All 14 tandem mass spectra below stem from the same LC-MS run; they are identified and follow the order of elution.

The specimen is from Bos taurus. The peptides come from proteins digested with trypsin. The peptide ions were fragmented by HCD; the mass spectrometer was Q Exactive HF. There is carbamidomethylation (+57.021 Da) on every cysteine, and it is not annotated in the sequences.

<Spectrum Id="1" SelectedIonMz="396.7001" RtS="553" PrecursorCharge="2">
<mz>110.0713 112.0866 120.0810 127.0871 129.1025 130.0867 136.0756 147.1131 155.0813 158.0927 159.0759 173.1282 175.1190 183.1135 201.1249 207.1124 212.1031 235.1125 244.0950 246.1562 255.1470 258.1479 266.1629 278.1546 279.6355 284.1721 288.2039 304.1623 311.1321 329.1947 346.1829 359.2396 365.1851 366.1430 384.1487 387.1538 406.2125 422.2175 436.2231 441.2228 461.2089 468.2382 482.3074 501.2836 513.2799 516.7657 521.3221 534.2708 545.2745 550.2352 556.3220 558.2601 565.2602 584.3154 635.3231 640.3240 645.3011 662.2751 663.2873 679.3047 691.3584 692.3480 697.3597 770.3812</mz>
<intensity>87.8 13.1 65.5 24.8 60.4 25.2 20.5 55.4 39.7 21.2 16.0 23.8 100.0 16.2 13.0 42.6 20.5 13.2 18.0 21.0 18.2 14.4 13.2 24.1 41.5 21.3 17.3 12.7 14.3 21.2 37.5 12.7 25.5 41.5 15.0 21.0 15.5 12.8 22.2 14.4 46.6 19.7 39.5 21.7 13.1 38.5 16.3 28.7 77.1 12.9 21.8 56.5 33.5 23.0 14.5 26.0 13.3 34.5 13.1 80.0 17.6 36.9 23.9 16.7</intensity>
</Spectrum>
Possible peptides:
- INEASMK	0.98
Interpreted peaks:
y1-H2O: 129.10
y1-NH3: 130.09
y1: 147.11
y2: 278.15
y3: 365.19
y4: 436.22
y5: 565.26
y6-NH3: 662.28
y6: 679.30

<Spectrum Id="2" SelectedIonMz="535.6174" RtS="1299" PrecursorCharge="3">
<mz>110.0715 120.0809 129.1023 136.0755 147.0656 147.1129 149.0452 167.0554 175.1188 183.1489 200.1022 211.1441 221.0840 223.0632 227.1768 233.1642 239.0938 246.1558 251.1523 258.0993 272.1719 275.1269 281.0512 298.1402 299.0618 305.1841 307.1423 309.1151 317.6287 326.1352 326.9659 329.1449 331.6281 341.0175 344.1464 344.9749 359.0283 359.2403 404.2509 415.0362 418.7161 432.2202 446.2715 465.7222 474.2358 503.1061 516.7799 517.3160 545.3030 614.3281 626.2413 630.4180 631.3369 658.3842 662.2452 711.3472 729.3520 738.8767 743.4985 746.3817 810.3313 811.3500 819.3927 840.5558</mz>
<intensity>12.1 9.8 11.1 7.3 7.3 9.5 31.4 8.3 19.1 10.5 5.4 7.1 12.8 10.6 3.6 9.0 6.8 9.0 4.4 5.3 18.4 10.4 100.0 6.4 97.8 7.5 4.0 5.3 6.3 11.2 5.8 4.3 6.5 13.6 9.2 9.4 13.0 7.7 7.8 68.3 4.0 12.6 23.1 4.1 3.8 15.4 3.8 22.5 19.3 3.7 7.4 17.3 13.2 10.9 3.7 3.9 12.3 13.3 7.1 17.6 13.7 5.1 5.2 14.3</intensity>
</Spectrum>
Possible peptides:
- KFREEEQLLQER	0.90
Interpreted peaks:
F immonium: 120.08
y1: 175.12
y3: 432.22
b7-NH3++: 465.72
b7++: 474.24
y4: 545.30
y5: 658.38
y11++: 738.88
b6: 819.39

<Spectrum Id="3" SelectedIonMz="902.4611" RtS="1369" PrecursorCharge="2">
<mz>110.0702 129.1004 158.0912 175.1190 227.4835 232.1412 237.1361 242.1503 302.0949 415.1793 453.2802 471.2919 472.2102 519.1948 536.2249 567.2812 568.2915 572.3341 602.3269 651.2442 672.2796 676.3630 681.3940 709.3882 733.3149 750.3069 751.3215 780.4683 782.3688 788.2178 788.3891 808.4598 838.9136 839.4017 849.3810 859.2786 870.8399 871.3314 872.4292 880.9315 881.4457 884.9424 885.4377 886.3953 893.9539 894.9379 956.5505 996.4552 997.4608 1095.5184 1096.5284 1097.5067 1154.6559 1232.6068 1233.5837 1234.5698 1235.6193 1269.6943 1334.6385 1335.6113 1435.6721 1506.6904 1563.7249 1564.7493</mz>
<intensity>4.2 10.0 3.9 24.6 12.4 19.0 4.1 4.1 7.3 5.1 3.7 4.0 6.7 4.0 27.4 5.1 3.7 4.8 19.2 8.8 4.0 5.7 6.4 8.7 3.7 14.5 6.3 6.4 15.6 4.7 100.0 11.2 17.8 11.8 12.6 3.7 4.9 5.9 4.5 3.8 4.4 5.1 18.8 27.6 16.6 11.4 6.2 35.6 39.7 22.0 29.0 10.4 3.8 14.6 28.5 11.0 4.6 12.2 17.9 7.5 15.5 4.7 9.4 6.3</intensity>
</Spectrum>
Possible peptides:
- KLGATTHVFVVDCSNR	0.99
Interpreted peaks:
H immonium: 110.07
y1-NH3: 158.09
y1: 175.12
LGA internal: 242.15
b5-H2O: 453.28
b5: 471.29
y4-NH3: 519.19
y4: 536.22
b6: 572.33
y5: 651.24
b7: 709.39
y6: 750.31
a8: 780.47
b8: 808.46
y7: 849.38
precursor-NH3++: 893.95
y8: 996.46
y8 iso1: 997.46
y9: 1095.52
y9 iso1: 1096.53
y10: 1232.61

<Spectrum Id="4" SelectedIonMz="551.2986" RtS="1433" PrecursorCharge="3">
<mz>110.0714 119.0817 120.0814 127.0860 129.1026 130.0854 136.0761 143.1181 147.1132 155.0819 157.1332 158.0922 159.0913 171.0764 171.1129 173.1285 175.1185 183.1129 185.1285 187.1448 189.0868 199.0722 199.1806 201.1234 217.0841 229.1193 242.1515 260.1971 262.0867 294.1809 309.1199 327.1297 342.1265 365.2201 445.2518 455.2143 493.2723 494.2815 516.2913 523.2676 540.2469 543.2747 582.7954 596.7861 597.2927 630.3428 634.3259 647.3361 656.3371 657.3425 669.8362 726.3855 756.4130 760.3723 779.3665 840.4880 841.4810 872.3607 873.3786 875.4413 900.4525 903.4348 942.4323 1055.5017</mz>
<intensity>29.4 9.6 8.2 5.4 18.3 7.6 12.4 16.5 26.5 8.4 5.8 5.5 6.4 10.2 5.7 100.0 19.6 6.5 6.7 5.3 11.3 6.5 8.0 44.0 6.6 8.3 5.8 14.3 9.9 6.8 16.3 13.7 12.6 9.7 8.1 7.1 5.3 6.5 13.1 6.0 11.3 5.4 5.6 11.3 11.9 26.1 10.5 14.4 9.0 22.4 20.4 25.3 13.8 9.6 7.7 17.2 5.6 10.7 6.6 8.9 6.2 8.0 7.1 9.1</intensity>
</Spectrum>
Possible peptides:
- SLLANAEGDREVHIK	0.90
Interpreted peaks:
H immonium: 110.07
y1-H2O: 129.10
y1-NH3: 130.09
y1: 147.11
a2: 173.13
b2-H2O: 183.11
b2: 201.12
y2: 260.20
y11++: 634.33
y12++: 669.84
y13++: 726.39

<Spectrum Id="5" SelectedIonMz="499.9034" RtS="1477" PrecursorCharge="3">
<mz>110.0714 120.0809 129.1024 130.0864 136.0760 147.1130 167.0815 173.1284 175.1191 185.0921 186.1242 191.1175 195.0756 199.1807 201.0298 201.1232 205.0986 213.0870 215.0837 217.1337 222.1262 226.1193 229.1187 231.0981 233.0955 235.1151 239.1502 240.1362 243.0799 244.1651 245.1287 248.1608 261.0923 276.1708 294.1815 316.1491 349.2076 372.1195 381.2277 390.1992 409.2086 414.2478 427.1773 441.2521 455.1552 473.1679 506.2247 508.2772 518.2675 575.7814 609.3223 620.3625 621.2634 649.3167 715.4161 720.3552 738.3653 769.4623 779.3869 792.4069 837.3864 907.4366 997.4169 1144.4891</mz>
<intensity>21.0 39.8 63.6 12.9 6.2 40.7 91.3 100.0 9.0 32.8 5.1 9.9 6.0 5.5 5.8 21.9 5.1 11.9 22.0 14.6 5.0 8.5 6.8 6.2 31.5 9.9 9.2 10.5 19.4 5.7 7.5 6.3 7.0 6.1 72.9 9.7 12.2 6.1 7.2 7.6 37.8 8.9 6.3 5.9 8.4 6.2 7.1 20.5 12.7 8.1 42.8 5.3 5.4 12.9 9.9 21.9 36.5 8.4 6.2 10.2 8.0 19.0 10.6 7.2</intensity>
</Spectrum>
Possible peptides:
- KQPFCDGSHFFK	0.99
Interpreted peaks:
H immonium: 110.07
b2-H2O++: 120.08
y1-H2O: 129.10
y1-NH3: 130.09
y1: 147.11
b2-H2O: 239.15
b2-NH3: 240.14
y2-H2O: 276.17
y2: 294.18
y3: 441.25
y10++: 621.26
y7: 837.39
y8: 997.42
y9: 1144.49
Likely interfering peptide: EMETVDFK (2+), giving b2 261.09, y3 409.21, y4 508.28, y5 609.32, y6 738.37

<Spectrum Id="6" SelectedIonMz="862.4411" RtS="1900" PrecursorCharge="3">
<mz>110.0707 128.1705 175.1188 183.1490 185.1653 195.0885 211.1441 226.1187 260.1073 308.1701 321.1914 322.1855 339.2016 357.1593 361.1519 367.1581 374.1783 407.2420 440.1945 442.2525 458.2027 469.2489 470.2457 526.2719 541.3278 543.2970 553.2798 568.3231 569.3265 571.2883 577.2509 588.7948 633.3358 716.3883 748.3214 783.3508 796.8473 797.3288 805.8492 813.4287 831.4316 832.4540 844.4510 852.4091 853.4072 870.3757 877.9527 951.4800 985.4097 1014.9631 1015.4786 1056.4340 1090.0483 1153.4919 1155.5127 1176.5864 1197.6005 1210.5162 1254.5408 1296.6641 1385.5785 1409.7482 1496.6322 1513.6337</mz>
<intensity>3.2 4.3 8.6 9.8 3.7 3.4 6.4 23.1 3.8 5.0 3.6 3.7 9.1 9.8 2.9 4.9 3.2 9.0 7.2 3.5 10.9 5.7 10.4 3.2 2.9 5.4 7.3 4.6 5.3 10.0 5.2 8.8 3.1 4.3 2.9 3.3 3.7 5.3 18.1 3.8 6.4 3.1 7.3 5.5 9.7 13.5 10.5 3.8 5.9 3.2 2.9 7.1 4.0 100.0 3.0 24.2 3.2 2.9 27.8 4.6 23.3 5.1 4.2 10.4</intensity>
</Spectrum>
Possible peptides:
- HGLVPEPTPPGDVLPQVSSQHTHR	0.90
Interpreted peaks:
H immonium: 110.07
y1: 175.12
b2: 195.09
b3: 308.17
b4: 407.24
y10++: 588.79
b6: 633.34
b8-H2O: 813.43
b8: 831.43
y7: 852.41
y16++: 877.95
y8: 951.48
y20++: 1090.05
y10: 1176.59
b12: 1197.60
b13: 1296.66
b14: 1409.75
Likely interfering peptide: LPQMTPADSGEYVCR (2+), giving b2 211.14, b3 339.20, b4 470.25, b5 571.29, y6 783.35, y7 870.38, y8 985.41, y10 1153.49, y11 1254.54, y12 1385.58

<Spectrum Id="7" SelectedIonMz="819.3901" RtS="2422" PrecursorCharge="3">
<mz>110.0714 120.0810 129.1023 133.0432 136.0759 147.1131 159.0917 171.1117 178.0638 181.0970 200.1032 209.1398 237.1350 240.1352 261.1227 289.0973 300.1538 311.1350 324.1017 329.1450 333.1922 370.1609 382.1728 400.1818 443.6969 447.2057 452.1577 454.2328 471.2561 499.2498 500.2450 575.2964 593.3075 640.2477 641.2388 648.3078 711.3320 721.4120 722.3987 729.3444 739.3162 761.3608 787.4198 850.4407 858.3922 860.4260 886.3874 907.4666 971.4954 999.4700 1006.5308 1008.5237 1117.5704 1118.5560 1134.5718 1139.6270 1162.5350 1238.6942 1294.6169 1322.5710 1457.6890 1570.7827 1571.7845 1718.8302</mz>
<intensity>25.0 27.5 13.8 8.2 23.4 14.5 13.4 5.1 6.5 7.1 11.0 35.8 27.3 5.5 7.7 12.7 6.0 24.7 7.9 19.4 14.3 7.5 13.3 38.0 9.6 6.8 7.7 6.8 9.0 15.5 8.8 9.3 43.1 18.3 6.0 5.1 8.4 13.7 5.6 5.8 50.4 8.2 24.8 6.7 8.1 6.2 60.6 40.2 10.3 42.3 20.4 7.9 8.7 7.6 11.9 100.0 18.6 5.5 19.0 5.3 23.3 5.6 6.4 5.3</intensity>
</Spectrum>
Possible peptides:
- HVGEGCVFIYCQVGEKPYWK	0.99
Interpreted peaks:
H immonium: 110.07
F immonium: 120.08
y1-H2O: 129.10
C(cam) immonium: 133.04
Y immonium: 136.08
y1: 147.11
W immonium: 159.09
a2: 209.14
b2: 237.14
PY internal: 261.12
CQ internal: 289.10
YC internal: 324.10
y2: 333.19
b7++: 370.16
b8++: 443.70
PYW internal: 447.21
YCQ internal: 452.16
y7++: 454.23
b9++: 500.25
y4-H2O: 575.30
y4: 593.31
b6: 640.25
y5: 721.41
y11++: 729.34
b7: 739.32
y6: 850.44
a8: 858.39
b8: 886.39
y7: 907.47
b9: 999.47
y8: 1006.53
y9-NH3: 1117.57
y9: 1134.57
b10: 1162.54
y10: 1294.62
b11: 1322.57
y11: 1457.69
y12: 1570.78
y12 iso1: 1571.78

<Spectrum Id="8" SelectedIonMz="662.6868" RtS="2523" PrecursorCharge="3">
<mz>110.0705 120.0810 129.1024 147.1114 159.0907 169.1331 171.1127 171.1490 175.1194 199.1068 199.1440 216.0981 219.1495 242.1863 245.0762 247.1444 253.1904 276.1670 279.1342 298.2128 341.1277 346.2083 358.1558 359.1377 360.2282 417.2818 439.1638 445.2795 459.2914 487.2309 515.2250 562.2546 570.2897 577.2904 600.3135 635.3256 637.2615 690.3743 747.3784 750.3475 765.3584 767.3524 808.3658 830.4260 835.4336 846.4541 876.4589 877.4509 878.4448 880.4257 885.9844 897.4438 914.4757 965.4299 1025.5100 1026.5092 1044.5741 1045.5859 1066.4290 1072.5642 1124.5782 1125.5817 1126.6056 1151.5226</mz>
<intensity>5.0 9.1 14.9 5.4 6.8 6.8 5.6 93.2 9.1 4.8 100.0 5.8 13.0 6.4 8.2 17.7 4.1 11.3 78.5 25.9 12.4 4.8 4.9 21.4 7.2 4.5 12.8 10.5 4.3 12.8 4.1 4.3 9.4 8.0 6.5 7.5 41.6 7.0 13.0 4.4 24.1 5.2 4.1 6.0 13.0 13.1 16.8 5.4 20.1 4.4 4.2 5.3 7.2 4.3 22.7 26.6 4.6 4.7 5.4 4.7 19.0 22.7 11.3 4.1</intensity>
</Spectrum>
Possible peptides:
- KIVEGVCQPVWLVSDTR	0.90
Interpreted peaks:
W immonium: 159.09
y1: 175.12
b2: 242.19
y2: 276.17
y5: 577.29
y6: 690.37
y7: 876.46
b8-NH3: 897.44
b8: 914.48
y9: 1072.56

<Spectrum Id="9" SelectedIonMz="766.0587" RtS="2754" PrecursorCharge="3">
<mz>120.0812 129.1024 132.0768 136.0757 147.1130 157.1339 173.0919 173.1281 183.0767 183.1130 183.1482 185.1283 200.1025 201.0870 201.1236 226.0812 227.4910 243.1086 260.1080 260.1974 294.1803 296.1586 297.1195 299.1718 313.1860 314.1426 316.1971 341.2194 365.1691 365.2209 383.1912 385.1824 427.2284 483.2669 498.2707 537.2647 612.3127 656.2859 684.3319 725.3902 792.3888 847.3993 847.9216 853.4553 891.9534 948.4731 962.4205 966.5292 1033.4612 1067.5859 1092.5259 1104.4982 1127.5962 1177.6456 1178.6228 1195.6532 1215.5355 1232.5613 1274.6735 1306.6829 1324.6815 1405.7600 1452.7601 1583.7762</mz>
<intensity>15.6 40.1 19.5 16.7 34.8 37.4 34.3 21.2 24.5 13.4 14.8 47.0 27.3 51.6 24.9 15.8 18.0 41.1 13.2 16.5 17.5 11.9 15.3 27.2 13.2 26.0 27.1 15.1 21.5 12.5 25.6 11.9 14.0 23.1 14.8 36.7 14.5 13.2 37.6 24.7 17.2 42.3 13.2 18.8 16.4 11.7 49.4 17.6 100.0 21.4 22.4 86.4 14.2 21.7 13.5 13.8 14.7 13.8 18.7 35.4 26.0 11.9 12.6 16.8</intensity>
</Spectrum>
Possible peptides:
- EALSLAQMQEQTLQLEHQAK	0.99
Interpreted peaks:
y1-H2O: 129.10
y1: 147.11
a2: 173.09
b2-H2O: 183.08
b2: 201.09
y2-NH3: 201.12
b3-H2O: 296.16
LAQ internal: 313.19
b4-H2O: 383.19
y7++: 427.23
y4: 483.27
y5: 612.31
y6: 725.39
y13++: 792.39
y14-NH3++: 847.92
y7: 853.46
y15++: 891.95
y16++: 948.47
y8: 966.53
y9: 1067.59
y10-H2O: 1177.65
y10-NH3: 1178.62
y10: 1195.65
y11-H2O: 1306.68
y11: 1324.68
y12: 1452.76
y13: 1583.78
Likely interfering peptide: LANQAADYFGDAFK (2+), giving b2 185.13, y2 294.18, b3 299.17, y3 365.22, b5 498.27, y5 537.26, b7 684.33, b8 847.40, y8 962.42, y9 1033.46, y10 1104.50, y11 1232.56

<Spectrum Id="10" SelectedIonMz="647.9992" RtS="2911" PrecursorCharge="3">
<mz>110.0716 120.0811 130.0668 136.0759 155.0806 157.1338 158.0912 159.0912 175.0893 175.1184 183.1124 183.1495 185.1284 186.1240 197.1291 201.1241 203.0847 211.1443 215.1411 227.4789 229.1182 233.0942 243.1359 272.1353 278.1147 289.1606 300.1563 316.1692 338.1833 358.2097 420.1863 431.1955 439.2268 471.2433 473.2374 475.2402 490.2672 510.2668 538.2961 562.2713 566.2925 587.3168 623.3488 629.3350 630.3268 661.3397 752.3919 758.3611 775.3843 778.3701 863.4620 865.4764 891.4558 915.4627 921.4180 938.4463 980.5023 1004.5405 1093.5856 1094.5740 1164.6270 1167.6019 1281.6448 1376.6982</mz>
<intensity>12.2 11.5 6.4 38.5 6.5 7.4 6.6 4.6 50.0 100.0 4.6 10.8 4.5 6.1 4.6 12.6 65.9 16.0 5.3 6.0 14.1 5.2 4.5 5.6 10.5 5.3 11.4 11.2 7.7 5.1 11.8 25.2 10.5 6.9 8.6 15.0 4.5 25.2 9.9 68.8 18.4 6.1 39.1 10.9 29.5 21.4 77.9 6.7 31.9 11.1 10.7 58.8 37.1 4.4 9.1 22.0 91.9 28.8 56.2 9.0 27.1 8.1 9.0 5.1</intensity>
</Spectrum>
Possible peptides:
- LDSLHPDLIYNVSWNR	0.99
Interpreted peaks:
H immonium: 110.07
Y immonium: 136.08
y1-NH3: 158.09
W immonium: 159.09
y1: 175.12
a2: 201.12
b2: 229.12
y2-NH3: 272.14
YN internal: 278.11
y2: 289.16
SLH internal: 338.18
y3: 475.24
IYNV internal: 490.27
a5: 538.30
y4: 562.27
b5: 566.29
y5: 661.34
y6-NH3: 758.36
y6: 775.38
b7: 778.37
a8: 863.46
b8: 891.46
y7-NH3: 921.42
y7: 938.45
b9: 1004.54
b10: 1167.60
b11: 1281.64
y11: 1376.70

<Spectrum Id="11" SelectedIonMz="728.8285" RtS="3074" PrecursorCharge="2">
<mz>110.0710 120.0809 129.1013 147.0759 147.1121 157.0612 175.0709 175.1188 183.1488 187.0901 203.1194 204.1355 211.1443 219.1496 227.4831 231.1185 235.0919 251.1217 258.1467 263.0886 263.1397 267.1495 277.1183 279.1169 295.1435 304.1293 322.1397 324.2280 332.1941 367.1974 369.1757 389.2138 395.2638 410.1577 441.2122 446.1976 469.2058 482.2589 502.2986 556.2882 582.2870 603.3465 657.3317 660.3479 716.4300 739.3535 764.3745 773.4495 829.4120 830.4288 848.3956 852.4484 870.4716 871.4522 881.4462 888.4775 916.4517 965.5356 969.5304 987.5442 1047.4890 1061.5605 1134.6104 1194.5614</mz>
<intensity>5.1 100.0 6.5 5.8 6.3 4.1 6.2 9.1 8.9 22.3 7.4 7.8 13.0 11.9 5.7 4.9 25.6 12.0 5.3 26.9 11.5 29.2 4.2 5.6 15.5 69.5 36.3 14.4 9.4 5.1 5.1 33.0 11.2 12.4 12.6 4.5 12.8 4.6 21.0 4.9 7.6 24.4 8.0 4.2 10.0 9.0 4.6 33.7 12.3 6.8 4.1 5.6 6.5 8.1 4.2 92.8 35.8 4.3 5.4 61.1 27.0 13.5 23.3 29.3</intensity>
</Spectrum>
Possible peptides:
- MMFMSTATAFYR	0.99
Interpreted peaks:
F immonium: 120.08
y1: 175.12
a2: 235.09
b2: 263.09
b3: 410.16
y4: 556.29
y5: 657.33
y7: 829.41
y8: 916.45
y9: 1047.49
y10: 1194.56

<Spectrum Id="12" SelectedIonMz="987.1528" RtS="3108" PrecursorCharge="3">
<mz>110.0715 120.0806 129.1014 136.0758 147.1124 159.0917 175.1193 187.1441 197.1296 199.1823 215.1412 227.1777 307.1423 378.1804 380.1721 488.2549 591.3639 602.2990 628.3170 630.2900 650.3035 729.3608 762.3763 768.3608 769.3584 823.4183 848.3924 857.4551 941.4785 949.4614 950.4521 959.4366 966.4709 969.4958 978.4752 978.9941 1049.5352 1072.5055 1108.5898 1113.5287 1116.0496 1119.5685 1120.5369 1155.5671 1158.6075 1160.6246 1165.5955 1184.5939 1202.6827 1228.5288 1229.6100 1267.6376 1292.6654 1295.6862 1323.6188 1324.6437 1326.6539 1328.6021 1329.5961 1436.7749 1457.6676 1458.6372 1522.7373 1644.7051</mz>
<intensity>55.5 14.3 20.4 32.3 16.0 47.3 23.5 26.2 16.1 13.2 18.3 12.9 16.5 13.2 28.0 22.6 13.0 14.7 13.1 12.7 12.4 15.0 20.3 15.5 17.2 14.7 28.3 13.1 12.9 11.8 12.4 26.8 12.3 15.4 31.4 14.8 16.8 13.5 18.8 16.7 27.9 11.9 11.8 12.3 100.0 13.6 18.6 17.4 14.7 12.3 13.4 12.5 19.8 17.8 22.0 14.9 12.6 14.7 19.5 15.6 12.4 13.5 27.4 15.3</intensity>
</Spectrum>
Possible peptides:
- TLYDHVDEVTCLAFHPTEQILASGSR	0.90
Interpreted peaks:
H immonium: 110.07
F immonium: 120.08
Y immonium: 136.08
y1: 175.12
a2: 187.14
b2-H2O: 197.13
b2: 215.14
a5: 602.30
b5: 630.29
b6: 729.36
y19-H2O++: 1049.54
b9: 1072.51
y20++: 1116.05
y11: 1158.61
y21++: 1165.60
y12: 1295.69

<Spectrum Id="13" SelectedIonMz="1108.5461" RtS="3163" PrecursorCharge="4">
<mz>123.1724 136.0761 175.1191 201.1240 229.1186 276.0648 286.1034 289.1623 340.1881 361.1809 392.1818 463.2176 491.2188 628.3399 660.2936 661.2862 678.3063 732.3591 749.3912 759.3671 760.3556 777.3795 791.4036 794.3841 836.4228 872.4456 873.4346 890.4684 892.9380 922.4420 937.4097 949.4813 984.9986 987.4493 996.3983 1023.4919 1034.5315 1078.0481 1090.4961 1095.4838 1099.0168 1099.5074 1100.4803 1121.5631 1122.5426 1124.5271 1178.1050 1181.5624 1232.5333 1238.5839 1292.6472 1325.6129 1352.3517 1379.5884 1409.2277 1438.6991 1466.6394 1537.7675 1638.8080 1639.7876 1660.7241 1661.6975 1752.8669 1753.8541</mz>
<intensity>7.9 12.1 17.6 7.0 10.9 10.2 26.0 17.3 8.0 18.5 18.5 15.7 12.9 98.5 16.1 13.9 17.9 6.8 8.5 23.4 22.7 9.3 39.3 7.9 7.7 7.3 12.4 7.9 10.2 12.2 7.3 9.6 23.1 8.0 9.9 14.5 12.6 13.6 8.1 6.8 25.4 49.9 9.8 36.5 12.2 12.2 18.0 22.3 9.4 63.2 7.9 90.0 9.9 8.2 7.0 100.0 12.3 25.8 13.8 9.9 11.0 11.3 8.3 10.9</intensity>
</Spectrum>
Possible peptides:
- DCTPIEYPKPDGQISFDLLSSVALSGTNHEHDQPAHLTLK	0.90
Interpreted peaks:
Y immonium: 136.08
b2: 276.06
b12-H2O++: 678.31
y16++: 892.94
y17++: 949.48
y18++: 985.00
y19++: 1034.53
y20++: 1078.05
y21++: 1121.56
y22++: 1178.11
y37+++: 1352.35
Likely interfering peptide: DLYANTVLSGGTTMYPGIADR (2+), giving y1 175.12, b2 229.12, y3 361.18, b3 392.18, b4 463.22, y6 628.34, b7 777.38, y7 791.40, y8 922.44, y9 1023.49, y11 1181.56, y12 1238.58, y13 1325.61, y14 1438.70, y15 1537.77, y16 1638.81, y17 1752.87

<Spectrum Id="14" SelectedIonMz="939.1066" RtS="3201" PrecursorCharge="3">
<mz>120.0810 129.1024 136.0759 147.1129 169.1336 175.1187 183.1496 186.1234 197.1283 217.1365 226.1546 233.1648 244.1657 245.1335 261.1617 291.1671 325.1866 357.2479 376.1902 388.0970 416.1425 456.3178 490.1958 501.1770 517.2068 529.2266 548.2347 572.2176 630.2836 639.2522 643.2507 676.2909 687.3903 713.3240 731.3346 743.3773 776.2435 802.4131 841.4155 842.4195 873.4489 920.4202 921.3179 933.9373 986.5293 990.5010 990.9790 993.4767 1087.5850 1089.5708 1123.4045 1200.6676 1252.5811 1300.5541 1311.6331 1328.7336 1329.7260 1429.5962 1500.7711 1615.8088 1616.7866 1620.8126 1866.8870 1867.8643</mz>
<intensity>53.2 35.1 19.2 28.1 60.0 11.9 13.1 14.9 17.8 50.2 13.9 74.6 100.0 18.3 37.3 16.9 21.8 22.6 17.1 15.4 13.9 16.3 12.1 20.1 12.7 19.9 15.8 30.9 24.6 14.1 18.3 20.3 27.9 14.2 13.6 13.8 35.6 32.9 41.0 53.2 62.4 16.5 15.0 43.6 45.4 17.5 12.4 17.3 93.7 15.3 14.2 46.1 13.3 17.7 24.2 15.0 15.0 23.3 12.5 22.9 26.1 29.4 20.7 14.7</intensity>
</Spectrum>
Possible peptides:
- LMSSNSTDLPLNIECFMNDKDVSGK	0.90
Interpreted peaks:
F immonium: 120.08
y1-H2O: 129.10
y1: 147.11
y2-H2O: 186.12
a2: 217.14
b2: 245.13
y3: 291.17
y16++: 933.94
y17++: 990.50
y9: 993.48
y11: 1300.55
y12: 1429.60
y16: 1866.89
Likely interfering peptide: FLDGDQLTLADCGLLPK (2+), giving y2 244.17, b2 261.16, y3 357.25, b3 376.19, b5 548.23, b6 676.29, y6 687.39, y7 802.41, y8 873.45, y10 1087.59, y11 1200.67, y12 1328.73, y14 1500.77, y15 1615.81